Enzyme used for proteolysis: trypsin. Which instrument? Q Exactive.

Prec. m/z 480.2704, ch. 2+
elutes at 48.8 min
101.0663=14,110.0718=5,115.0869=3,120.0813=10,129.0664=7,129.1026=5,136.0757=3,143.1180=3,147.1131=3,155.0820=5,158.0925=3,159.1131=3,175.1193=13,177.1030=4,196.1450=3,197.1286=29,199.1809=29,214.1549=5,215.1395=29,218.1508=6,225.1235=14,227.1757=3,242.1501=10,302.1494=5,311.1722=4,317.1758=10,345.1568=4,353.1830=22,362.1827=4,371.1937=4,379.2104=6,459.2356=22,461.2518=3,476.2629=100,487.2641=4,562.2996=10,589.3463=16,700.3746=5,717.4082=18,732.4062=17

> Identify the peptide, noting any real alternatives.
ELQIPGFR 0.99

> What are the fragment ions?
476.2629 → y4
215.1395 → a2
353.1830 → b3-H2O
459.2356 → y4-NH3
717.4082 → y6
589.3463 → y5
225.1235 → b2-H2O
175.1193 → y1
242.1501 → internal LQ
120.0813 → Imm-F
379.2104 → y3
700.3746 → y6-NH3
214.1549 → internal LQ-CO
302.1494 → internal PGF
155.0820 → internal PG
371.1937 → b3
362.1827 → y3-NH3
158.0925 → y1-NH3

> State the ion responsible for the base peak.
Assignment for m/z 476.2629: y4, i.e. the last 4 residues (PGFR), charge 1+.

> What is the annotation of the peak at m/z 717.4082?
m/z 717.4082, ion y6, the last 6 residues (QIPGFR), charge 1+.

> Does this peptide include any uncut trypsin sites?
It has none.

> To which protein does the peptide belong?
Trigger factor (tig, A0AAE6M8H5, Treponema phagedenis), residues 46 to 53; it is shared, with other genes numbering 1.